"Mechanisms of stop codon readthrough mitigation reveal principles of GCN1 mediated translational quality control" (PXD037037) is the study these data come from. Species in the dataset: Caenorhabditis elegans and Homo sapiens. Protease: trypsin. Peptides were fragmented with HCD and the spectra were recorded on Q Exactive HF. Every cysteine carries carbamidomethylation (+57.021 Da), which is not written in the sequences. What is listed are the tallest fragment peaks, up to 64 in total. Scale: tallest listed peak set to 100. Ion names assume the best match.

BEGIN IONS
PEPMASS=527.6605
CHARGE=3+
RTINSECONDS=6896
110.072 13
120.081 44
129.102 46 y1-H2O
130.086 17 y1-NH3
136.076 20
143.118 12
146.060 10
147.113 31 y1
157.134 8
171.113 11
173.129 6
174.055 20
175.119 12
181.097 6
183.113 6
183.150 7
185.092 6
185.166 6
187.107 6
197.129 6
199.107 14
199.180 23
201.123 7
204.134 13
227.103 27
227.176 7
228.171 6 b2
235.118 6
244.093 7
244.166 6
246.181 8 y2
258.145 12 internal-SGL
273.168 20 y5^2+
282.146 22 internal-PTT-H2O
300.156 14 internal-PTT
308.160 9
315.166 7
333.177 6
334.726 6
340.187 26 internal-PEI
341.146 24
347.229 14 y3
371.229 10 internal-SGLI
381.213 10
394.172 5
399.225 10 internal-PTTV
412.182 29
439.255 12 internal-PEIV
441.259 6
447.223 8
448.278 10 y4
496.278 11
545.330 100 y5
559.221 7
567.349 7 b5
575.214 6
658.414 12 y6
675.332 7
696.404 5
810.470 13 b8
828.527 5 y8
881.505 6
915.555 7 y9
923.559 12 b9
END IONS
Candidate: VKPEIVSGLIPTTVK, probability 0.99
Modified residues: none; Precursor mass error: +3.0 ppm; Explained intensity: 47%; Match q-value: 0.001; Taxon: Caenorhabditis elegans; Observed mass: 1579.960 Da; Order not shown by the fragments: V1-K2, P3-I5